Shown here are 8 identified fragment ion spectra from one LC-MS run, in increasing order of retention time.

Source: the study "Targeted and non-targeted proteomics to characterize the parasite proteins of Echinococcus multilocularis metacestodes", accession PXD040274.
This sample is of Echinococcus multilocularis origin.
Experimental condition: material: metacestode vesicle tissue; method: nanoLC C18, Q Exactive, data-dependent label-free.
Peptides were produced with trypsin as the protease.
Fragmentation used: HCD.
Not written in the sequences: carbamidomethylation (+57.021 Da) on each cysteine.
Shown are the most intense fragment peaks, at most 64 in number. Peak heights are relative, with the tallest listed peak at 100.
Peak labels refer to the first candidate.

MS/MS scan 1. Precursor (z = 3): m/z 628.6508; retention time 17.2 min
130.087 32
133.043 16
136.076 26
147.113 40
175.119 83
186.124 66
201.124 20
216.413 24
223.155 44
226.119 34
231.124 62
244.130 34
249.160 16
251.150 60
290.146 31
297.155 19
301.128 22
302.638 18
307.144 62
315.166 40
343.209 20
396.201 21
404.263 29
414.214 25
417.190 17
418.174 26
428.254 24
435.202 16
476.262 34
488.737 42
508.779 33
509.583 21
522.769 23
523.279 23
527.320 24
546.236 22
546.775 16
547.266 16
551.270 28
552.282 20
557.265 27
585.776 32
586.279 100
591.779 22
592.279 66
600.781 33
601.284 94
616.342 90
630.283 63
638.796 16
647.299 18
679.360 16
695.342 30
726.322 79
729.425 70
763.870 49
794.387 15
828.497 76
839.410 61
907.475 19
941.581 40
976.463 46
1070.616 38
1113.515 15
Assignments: [(147.113, "y1 +K"), (307.144, "y2 +C"), (435.202, "y3 +Q"), (726.322, "y5 +YQ"), (839.410, "y6 +L"), (976.463, "y7 +H"), (488.737, "y7(2+)"), (1113.515, "y8 +H"), (557.265, "y8(2+)"), (638.796, "y9(2+) +Y"), (695.342, "y10(2+) +L"), (763.870, "y11(2+) +H"), (509.583, "y11(3+)"), (552.282, "y12(3+) +K"), (907.475, "b7"), (522.769, "b8(2+) +H"), (130.087, "y1-NH3"), (417.190, "y3-H2O"), (418.174, "y3-NH3"), (546.236, "y4-NH3"), (630.283, "y9-NH3(2+)"), (476.262, "b4-H2O"), (201.124, "a2"), (414.214, "int. HLY"), (551.270, "int. HLYH"), (133.043, "C(cam) immonium"), (136.076, "Y immonium")]
Hits: {"IDKHLYHHLYQQCK as its M+1 isotope": "high"}
Cleavages seen: 11 of 13; Precursor neutral mass: 1882.931 Da (M+1 peak); Stretches of unproven order: I1-D2, Y10-Q11

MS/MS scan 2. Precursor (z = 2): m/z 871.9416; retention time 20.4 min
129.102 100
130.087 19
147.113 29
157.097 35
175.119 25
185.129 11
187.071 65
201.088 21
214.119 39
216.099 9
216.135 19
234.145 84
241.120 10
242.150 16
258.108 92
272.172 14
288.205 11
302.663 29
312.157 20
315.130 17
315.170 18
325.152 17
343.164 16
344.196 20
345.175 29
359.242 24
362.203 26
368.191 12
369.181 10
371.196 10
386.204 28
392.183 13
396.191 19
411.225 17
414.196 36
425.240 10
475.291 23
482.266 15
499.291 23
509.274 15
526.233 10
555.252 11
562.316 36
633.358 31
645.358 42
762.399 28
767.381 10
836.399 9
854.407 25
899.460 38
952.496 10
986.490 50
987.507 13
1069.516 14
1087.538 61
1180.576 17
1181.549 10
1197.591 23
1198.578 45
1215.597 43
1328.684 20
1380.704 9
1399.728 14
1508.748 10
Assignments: [(147.113, "y1 +K"), (234.145, "y2 +S"), (362.203, "y3 +Q"), (475.291, "y4 +L"), (562.316, "y5 +S"), (633.358, "y6 +A"), (762.399, "y7 +E"), (899.460, "y8 +H"), (986.490, "y9 +S"), (1087.538, "y10 +T"), (1215.597, "y11 +Q"), (1328.684, "y12 +I"), (1399.728, "y13 +A"), (157.097, "b2 +GV"), (214.119, "b3 +G"), (343.164, "b4 +E"), (414.196, "b5 +A"), (1180.576, "b12"), (1508.748, "b15 +SLQ"), (130.087, "y1-NH3"), (216.135, "y2-H2O"), (344.196, "y3-H2O"), (345.175, "y3-NH3"), (1069.516, "y10-H2O"), (1197.591, "y11-H2O"), (1198.578, "y11-NH3"), (325.152, "b4-H2O"), (396.191, "b5-H2O"), (509.274, "b6-H2O"), (129.102, "a2"), (386.204, "a5"), (185.129, "int. AI"), (187.071, "int. GE"), (201.088, "int. EA"), (216.099, "int. QS"), (242.150, "int. IQ"), (258.108, "int. GEA"), (371.196, "int. GEAI")]
Hits: {"GVGEAIQTSHEASLQSK as its M+1 isotope": "high"}
Cleavages seen: 15 of 16; Protein: Uncharacterized protein (EmuJ_000990200, A0A068YCA1); Precursor neutral mass: 1741.869 Da (M+1 peak); Stretches of unproven order: G1-V2

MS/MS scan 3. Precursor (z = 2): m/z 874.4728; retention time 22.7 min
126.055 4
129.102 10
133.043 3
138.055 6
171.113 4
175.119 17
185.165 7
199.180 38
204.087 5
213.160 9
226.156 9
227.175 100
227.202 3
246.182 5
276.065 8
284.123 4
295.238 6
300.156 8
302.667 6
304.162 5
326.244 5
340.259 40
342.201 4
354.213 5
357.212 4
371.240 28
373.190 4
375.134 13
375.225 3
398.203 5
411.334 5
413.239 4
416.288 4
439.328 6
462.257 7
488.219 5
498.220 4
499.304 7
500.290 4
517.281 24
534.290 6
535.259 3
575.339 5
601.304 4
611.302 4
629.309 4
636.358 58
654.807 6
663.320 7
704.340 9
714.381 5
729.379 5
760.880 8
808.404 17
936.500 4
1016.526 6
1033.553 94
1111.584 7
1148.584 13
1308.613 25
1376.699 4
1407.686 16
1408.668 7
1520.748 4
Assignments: [(175.119, "y1 +R"), (371.240, "y3 +PV"), (499.304, "y4 +Q"), (636.358, "y5 +H"), (808.404, "y7 +GD"), (936.500, "y8 +K"), (1033.553, "y9 +P"), (517.281, "y9(2+)"), (1148.584, "y10 +D"), (1308.613, "y11 +C"), (654.807, "y11(2+)"), (1407.686, "y12 +V"), (704.340, "y12(2+)"), (1520.748, "y13 +I"), (760.880, "y13(2+)"), (227.175, "b2 +LL"), (340.259, "b3 +I"), (439.328, "b4 +V"), (714.381, "b6 +CD"), (1111.584, "b10"), (1376.699, "b12 +HQ"), (354.213, "y3-NH3"), (1016.526, "y9-NH3"), (199.180, "a2"), (411.334, "a4"), (185.165, "int. IV-CO"), (213.160, "int. IV"), (226.156, "int. PK"), (276.065, "int. CD"), (326.244, "int. LIV"), (373.190, "int. IVC"), (375.134, "int. VCD"), (398.203, "int. DPKG"), (488.219, "int. IVCD"), (535.259, "int. PKGDH"), (663.320, "int. PKGDHQ"), (133.043, "C(cam) immonium")]
Hits: {"LLIVCDPKGDHQPVR as its M+1 isotope": "high"}
Cleavages seen: 11 of 14; Protein: Small ribosomal subunit protein uS2 (EmuJ_000720100, A0A068Y4E0); Precursor neutral mass: 1746.931 Da (M+1 peak); Stretches of unproven order: G9-D10, P13-V14

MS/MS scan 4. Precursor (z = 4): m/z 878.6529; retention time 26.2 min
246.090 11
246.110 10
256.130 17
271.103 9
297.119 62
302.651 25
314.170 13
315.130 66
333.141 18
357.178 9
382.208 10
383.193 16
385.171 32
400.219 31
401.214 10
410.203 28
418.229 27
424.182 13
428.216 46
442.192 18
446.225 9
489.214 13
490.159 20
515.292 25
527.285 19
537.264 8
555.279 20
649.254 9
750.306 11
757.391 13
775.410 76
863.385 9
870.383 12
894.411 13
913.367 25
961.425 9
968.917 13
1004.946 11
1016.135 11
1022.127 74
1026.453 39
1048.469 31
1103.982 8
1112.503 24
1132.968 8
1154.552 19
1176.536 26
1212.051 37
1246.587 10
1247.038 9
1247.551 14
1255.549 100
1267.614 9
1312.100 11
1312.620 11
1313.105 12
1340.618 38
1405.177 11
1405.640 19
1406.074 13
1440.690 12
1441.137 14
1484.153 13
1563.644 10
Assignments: [(649.254, "y5"), (750.306, "y6 +T"), (913.367, "y7 +Y"), (1026.453, "y8 +I"), (1563.644, "y13"), (1004.946, "y17(2+)"), (1048.469, "y18(2+) +S"), (1112.503, "y19(2+) +Q"), (1176.536, "y20(2+) +Q"), (1212.051, "y21(2+) +A"), (1255.549, "y22(2+) +S"), (1312.100, "y23(2+) +I"), (1340.618, "y24(2+) +G"), (1484.153, "y27(2+) +SAE"), (1022.127, "y28(3+) +P"), (246.110, "b3 +SGT"), (333.141, "b4 +S"), (446.225, "b5 +I"), (1103.982, "y19-NH3(2+)"), (1247.038, "y22-NH3(2+)"), (315.130, "b4-H2O"), (428.216, "b5-H2O"), (418.229, "a5"), (256.130, "int. PSA"), (385.171, "int. PSAE"), (400.219, "int. ISAQ"), (442.192, "int. PSAEG"), (555.279, "int. PSAEGI")]
Hits: {"SGTSIPSAEGISAQQSTTSRPSEHSIYTCPCGR as its M+2 isotope": "fairly high"}
Cleavages seen: 17 of 32; Protein: Microtubule actin cross linking factor 1 (EmuJ_000471500, A0A068Y5P3); Precursor neutral mass: 3510.582 Da (M+2 peak); Stretches of unproven order: S1-T3, S7-E9, T17-R20, P21-S25, C29-R33

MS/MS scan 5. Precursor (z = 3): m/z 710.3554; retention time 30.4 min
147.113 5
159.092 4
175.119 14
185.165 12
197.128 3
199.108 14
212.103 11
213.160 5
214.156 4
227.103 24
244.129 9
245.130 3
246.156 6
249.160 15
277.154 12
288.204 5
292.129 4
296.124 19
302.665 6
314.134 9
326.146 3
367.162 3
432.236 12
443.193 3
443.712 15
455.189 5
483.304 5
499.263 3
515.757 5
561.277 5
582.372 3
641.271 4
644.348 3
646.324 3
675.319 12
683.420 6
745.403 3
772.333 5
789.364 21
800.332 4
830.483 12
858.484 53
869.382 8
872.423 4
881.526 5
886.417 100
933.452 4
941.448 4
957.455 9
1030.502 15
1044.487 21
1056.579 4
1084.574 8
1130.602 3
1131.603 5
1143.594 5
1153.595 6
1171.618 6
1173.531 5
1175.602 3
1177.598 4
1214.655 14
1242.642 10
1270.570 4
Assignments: [(175.119, "y1 +R"), (246.156, "y2 +A"), (432.236, "y3 +W"), (561.277, "y4 +E"), (675.319, "y5 +N"), (789.364, "y6 +N"), (886.417, "y7 +P"), (443.712, "y7(2+)"), (957.455, "y8 +A"), (1044.487, "y9 +S"), (1173.531, "y10 +E"), (1270.570, "y11 +P"), (213.160, "b2 +LV"), (483.304, "b4 +NR"), (582.372, "b5 +V"), (858.484, "b7 +EF"), (1084.574, "b9 +PE"), (1171.618, "b10 +S"), (1242.642, "b11 +A"), (772.333, "y6-NH3"), (869.382, "y7-NH3"), (1153.595, "b10-H2O"), (933.452, "b16-NH3(2+)"), (185.165, "a2"), (830.483, "a7"), (1056.579, "a9"), (1214.655, "a11"), (199.108, "int. PE-CO"), (212.103, "int. PN"), (227.103, "int. PE"), (245.130, "int. FP"), (296.124, "int. PES-H2O"), (314.134, "int. PES"), (326.146, "int. PNN"), (455.189, "int. PNNE"), (499.263, "int. NRVE"), (641.271, "int. PNNEW"), (159.092, "W immonium")]
Hits: {"LVNRVEFPESAPNNEWAR as its M+1 isotope": "high"}
Cleavages seen: 14 of 17; Protein: 26S proteasome regulatory subunit RPN3 (EmuJ_000395500, A0A068Y3Q4); Precursor neutral mass: 2128.044 Da (M+1 peak); Stretches of unproven order: L1-V2, N3-R4, E6-F7

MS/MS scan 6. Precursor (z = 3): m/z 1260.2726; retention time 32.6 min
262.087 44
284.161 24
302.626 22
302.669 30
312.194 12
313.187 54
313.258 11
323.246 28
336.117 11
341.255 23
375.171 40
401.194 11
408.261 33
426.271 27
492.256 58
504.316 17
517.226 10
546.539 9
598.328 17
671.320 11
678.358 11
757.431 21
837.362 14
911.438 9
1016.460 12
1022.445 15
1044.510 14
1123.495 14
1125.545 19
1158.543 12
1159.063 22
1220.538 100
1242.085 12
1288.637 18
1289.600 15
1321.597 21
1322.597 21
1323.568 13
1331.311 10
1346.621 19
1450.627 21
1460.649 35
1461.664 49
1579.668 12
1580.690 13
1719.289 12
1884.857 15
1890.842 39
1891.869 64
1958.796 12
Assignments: [(492.256, "y4"), (837.362, "y7 +CAN"), (1022.445, "y9 +GQ"), (1123.495, "y10 +T"), (1220.538, "y11 +P"), (1321.597, "y12 +T"), (1450.627, "y13 +E"), (1579.668, "y14 +E"), (1890.842, "y17 +PLT"), (1158.543, "y21(2+)"), (341.255, "b3 +KLV"), (504.316, "b4 +Y"), (1125.545, "b10"), (1288.637, "b11 +Y"), (1460.649, "b13 +GD"), (323.246, "b3-H2O"), (313.258, "a3"), (313.187, "int. PSK"), (336.117, "int. YGD"), (426.271, "int. PSKL"), (671.320, "int. PLTEET"), (1322.597, "y12 isotope"), (1461.664, "b13 isotope")]
Hits: {"KLVYSSSCTVYGDPSKLPLTEETPTGQCANPYGR as its M+3 isotope": "fairly high"}
Cleavages seen: 14 of 33; Protein: UDP-glucose 4-epimerase (EmuJ_000984800, A0A068YIL7); Precursor neutral mass: 3777.796 Da (M+3 peak); Stretches of unproven order: K1-V3, S5-V10, G12-D13, P14-L17, P18-T20, G26-Q27, C28-N30, P31-R34

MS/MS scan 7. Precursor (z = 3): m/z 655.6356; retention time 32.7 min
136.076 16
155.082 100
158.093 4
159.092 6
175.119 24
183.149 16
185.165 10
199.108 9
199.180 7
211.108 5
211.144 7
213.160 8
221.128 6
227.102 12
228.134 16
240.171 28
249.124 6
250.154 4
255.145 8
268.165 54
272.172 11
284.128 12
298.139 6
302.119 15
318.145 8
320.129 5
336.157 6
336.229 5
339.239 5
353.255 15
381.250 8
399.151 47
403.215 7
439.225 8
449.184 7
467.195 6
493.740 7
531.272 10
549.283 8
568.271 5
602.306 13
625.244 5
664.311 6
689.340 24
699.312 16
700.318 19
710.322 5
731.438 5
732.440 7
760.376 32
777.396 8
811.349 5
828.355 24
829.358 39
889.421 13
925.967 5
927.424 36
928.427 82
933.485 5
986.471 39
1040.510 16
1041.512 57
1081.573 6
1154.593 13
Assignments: [(175.119, "y1 +R"), (272.172, "y2 +P"), (403.215, "y3 +M"), (531.272, "y4 +Q"), (602.306, "y5 +A"), (689.340, "y6 +S"), (760.376, "y7 +A"), (889.421, "y8 +E"), (986.471, "y9 +P"), (493.740, "y9(2+)"), (320.129, "b3 +MST"), (467.195, "b4 +F"), (158.093, "y1-NH3"), (255.145, "y2-NH3"), (302.119, "b3-H2O"), (449.184, "b4-H2O"), (268.165, "int. IPG"), (298.139, "int. PEA"), (318.145, "int. STF-H2O"), (336.157, "int. STF"), (399.151, "int. PGED"), (625.244, "int. PGEDPE")]
Hits: {"MSTFIPGEDPEASAQMPR as its M+1 isotope": "high"}
Cleavages seen: 11 of 17; Protein: Chloride intracellular channel exc 4 (EmuJ_000110300, A0A087VYW9); Precursor neutral mass: 1963.885 Da (M+1 peak); Stretches of unproven order: M1-T3, I5-D9

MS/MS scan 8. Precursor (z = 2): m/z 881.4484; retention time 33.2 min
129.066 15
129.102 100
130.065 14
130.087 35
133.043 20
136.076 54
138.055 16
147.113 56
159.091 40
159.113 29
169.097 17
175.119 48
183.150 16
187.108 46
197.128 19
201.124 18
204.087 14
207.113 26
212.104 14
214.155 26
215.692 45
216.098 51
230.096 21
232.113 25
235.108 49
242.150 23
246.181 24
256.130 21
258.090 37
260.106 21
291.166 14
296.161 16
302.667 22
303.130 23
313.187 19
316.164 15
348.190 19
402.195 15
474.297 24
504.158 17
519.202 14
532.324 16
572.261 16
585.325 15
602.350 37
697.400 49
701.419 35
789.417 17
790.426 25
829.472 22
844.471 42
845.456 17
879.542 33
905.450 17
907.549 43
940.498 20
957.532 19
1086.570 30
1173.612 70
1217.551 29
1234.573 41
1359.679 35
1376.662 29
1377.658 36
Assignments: [(147.113, "y1 +K"), (246.181, "y2 +V"), (474.297, "y4 +DL"), (602.350, "y5 +Q"), (701.419, "y6 +V"), (829.472, "y7 +Q"), (957.532, "y8 +Q"), (1086.570, "y9 +E"), (1173.612, "y10 +S"), (1359.679, "y11 +W"), (187.108, "b2 +VS"), (402.195, "b4 +SQ"), (129.102, "y1-H2O"), (130.087, "y1-NH3"), (585.325, "y5-NH3"), (940.498, "y8-NH3"), (169.097, "b2-H2O"), (256.130, "b3-H2O"), (159.113, "a2"), (303.130, "int. SSQ"), (159.091, "W immonium")]
Hits: {"VSSQWSEQQVQDLVK as its M+1 isotope": "high"}
Cleavages seen: 11 of 14; Protein: TSP1 (EmuJ_000355800, B6VFH3); Precursor neutral mass: 1760.882 Da (M+1 peak); Stretches of unproven order: V1-S2, S3-Q4, D12-L13